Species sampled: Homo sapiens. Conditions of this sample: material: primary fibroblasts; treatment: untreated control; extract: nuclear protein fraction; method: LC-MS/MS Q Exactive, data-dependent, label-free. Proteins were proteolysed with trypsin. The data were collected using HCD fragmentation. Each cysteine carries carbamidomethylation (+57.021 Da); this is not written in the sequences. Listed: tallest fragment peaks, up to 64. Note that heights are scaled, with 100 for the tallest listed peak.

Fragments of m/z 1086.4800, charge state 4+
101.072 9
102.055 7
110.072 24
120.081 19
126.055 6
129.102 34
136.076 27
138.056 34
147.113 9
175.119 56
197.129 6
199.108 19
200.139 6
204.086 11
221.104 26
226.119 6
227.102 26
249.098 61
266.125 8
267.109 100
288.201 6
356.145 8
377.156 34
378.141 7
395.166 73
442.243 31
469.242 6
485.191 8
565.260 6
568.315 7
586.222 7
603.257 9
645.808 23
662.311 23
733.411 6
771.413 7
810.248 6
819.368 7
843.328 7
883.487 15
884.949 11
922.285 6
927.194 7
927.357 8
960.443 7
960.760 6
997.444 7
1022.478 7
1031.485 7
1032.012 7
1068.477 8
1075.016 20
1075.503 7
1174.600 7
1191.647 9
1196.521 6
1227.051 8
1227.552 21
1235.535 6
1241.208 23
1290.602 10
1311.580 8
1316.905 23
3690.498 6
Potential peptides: {"EHQPEPEEETEQPTLDYNDQIEREDYEDFEYIRR via the M+1 peak": 0.45, "EHQPEPEEETEQPTLDYNDQ[+0.9840]IEREDYEDFEYIRR": 0.10}
Neutral mass: 4341.891 Da (M+1 peak)
Ion assignments (first sequence): 101.07 immonium Q, 102.06 a1, 110.07 immonium H, 120.08 immonium F, 136.08 immonium Y, 175.12 y1, 199.11 internal-PT, 226.12 internal-QP, 227.10 internal-PE, 249.10 b2-H2O, 266.13 internal-HQ, 267.11 b2, 356.15 internal-EPE, 377.16 b3-H2O, 378.14 b3-NH3, 395.17 b3, 442.24 y6²⁺, 485.19 internal-EPEE, 603.26 b5-H2O, 645.81 y9²⁺, 883.49 y6, 960.44 y22³⁺, 1022.48 y15-NH3²⁺, 1227.05 y18²⁺, 1227.55 y18²⁺ isotope, 1241.21 y29³⁺, 1290.60 y9